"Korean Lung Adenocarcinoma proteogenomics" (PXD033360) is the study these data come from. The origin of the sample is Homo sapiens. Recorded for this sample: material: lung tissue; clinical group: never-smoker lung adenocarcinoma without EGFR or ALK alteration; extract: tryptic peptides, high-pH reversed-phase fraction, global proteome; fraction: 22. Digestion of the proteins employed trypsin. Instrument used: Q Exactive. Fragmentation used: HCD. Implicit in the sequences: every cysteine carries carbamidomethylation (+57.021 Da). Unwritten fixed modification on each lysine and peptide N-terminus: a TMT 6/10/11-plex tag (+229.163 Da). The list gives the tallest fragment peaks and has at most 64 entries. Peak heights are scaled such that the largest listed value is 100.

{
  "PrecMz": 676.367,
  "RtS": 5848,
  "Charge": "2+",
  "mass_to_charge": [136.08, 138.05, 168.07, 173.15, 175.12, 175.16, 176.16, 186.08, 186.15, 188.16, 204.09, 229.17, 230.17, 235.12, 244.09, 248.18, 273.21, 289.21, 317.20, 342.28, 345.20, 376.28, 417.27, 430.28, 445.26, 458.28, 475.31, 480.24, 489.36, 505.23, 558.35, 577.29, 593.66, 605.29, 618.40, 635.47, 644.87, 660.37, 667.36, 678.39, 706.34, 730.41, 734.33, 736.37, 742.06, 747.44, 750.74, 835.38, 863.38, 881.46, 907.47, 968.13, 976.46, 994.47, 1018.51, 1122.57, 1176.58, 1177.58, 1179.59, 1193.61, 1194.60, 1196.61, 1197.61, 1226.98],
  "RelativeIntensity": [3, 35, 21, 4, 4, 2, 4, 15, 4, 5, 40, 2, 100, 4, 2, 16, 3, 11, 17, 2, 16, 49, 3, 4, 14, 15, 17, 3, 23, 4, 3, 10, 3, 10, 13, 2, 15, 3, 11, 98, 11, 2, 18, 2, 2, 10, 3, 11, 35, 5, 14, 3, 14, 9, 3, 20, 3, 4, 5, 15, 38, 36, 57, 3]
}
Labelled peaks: 376.28 is y(1) +K | 489.36 is y(2) +L | 618.40 is y(3) +E | 747.44 is y(4) +E | 907.47 is y(5) +C | 317.20 is b(1) +S | 445.26 is b(2) +Q | 605.29 is b(3) +C | 734.33 is b(4) +E | 863.38 is b(5) +E | 976.46 is b(6) +L | 1018.51 is y(6)-NH3 | 289.21 is a(1) | 417.27 is a(2) | 577.29 is a(3) | 706.34 is a(4) | 835.38 is a(5) | 667.36 is precursor-H2O++ | 230.17 is whole tag
Sequence: SQCEELK
How sure: very high, 99%
Intensity explained: 40%; Protein: MORC family CW-type zinc finger protein 3 (MORC3, Q14149); Location: 849-855; Organism: Homo sapiens; Precursor neutral mass: 1350.719 Da; Order taken from the database: none